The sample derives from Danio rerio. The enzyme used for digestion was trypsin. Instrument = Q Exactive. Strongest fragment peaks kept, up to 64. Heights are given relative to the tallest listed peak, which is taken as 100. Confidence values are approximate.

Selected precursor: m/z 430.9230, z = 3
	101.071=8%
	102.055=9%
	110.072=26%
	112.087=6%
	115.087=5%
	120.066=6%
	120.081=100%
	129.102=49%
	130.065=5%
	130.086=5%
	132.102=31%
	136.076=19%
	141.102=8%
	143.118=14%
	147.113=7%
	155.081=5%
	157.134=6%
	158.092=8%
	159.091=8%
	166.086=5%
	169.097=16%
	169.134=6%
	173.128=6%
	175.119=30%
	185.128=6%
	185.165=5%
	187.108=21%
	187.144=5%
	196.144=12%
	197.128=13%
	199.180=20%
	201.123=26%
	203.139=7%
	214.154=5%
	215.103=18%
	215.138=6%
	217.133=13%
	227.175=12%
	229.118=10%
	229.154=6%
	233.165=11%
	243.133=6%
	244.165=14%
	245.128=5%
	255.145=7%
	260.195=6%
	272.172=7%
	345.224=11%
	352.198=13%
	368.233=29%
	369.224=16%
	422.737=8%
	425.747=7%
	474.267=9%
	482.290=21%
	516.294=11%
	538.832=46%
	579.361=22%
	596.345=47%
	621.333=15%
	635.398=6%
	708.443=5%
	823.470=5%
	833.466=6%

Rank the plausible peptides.
1) VDILDRPLPPR	99%

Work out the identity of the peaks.
- y1, 175.119
- y2, 272.172
- y3, 369.224
- y5, 579.361
- y6²⁺, 368.233
- y7²⁺, 425.747
- y8²⁺, 482.290
- y9²⁺, 538.832
- y10²⁺, 596.345
- b2, 215.103
- y1-NH3, 158.092
- y2-NH3, 255.145
- y3-NH3, 352.198
- y7-NH3, 833.466
- a2, 187.108
- Imm-R-NH3, 112.087